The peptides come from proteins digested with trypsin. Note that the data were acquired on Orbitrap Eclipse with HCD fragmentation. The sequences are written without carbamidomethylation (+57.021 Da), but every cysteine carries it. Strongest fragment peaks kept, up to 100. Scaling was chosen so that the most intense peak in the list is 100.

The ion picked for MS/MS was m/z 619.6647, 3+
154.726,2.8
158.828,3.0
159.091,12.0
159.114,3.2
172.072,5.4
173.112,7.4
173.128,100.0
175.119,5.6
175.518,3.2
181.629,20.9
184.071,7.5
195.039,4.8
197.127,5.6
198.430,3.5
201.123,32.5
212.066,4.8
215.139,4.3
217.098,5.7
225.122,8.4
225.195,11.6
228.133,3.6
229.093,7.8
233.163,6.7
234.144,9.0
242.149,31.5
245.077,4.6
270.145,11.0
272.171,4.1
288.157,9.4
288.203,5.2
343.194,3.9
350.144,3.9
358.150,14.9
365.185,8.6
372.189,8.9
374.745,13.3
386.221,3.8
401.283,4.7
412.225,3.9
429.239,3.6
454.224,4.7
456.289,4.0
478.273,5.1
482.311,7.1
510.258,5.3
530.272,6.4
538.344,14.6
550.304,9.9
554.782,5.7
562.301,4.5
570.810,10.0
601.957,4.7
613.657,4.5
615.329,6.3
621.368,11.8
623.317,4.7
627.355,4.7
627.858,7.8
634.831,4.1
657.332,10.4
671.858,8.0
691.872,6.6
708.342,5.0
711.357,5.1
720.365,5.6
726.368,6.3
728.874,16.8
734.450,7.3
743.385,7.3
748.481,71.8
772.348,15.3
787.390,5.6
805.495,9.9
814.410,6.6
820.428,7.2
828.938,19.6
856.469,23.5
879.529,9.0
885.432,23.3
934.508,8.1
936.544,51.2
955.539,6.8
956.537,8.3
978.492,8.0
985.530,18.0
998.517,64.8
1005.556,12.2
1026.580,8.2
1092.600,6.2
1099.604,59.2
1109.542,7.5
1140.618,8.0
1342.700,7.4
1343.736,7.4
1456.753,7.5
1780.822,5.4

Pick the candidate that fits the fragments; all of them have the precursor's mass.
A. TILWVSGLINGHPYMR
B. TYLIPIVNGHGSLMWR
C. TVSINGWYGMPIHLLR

It is C, TVSINGWYGMPIHLLR. b and y ions with a match: 2 for A, 1 for B and 17 for C.

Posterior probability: 99%
Peak annotations:
mz,ion
159.09,imm W
172.07,int(NG)
173.13,a2
175.12,y1
201.12,b2
228.13,int(IN)
270.15,b3-H2O
288.16,b3
288.20,y2
358.15,int(NGW)
372.19,int(SING)
374.75,y6 2+
401.28,y3
538.34,y4
550.30,y9 2+
613.66,p-H2O 3+
634.83,y10-NH3 2+
671.86,y11 2+
720.37,y12-NH3 2+
728.87,y12 2+
748.48,y6
820.43,y14-NH3 2+
828.94,y14 2+
879.53,y7
936.54,y8
1099.60,y9
1342.70,y11
1456.75,y12